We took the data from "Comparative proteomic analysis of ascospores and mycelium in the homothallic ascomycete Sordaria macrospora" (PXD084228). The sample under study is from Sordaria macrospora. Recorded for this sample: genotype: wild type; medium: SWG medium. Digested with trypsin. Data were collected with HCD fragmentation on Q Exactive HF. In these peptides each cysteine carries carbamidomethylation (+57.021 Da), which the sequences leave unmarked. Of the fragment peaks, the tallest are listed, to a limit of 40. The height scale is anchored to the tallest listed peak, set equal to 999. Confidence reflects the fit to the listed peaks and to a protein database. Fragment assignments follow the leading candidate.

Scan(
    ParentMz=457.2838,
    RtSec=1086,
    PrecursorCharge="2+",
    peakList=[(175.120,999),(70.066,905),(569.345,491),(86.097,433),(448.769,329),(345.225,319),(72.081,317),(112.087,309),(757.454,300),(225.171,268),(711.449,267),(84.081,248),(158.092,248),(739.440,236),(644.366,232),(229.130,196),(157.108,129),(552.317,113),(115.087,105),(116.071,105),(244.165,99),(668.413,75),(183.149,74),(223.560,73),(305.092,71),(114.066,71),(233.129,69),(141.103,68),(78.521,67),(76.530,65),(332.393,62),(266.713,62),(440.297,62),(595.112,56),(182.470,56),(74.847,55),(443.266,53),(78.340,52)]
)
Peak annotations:
175.120: y1 +R
345.225: y3 +VA
644.366: y6 +GIE
757.454: y7 +L
440.297: b4
569.345: b5 +E
668.413: b6 +V
739.440: b7 +A
157.108: y1-H2O
158.092: y1-NH3
229.130: y2-NH3
552.317: b5-NH3
711.449: a7
448.769: precursor-NH3^2
72.081: immonium V
86.097: immonium L/I
112.087: immonium R-NH3
Suggested sequence: RLGIEVAR
Match confidence: 0.99
Chemical formula: C39H72N14O11
Error: +2.8 ppm
Intensity explained: 65%
Backbone bonds with an ion: 6 of 7
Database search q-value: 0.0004
Protein match: ribose-phosphate diphosphokinase (SMACR_00772, A0A8S8ZZX8)
Position in protein: 27-34
Precursor neutral mass: 912.553 Da
Stretches of unproven order: G3-I4